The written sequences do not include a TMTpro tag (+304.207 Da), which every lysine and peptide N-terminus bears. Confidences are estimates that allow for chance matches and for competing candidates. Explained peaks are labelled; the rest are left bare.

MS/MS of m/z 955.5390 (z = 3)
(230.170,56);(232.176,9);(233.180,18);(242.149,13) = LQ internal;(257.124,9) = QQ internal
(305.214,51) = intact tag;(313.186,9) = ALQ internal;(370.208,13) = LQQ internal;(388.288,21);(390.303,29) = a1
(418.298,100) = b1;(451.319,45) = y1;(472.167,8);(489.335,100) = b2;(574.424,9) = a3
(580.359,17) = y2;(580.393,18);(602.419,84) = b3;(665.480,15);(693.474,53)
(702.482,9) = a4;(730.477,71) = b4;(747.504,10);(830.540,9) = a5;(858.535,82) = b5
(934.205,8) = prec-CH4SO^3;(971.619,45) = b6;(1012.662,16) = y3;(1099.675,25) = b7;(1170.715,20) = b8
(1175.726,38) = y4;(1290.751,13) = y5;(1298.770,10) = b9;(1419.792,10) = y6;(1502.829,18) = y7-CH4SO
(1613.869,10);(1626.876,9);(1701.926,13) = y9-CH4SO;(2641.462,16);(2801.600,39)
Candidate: LALQQLQAQM[Oxidation]EDYKEK (confident, 99%)
Molecular formula: C108[13C]21H213N25[15N]6O38S | Calculated mass: 2863.5935 Da | Mass error: +0.6 ppm | Bonds covered: 15 of 15 | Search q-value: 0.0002 | Taxon: Mus musculus | Precursor neutral mass: 2863.595 Da | Order not shown by the fragments: none

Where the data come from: The sample analysed here came from Mus musculus. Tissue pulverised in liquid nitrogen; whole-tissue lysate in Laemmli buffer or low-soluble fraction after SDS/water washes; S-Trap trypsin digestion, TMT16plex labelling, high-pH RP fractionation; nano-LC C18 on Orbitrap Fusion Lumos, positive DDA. Sample details: strain: C57BL/6J; genotype: wild type; mixed in run: ages 6, 15, 24 and 30 months. Proteolytic enzyme: trypsin. Mass spectrometer: Orbitrap Fusion Lumos.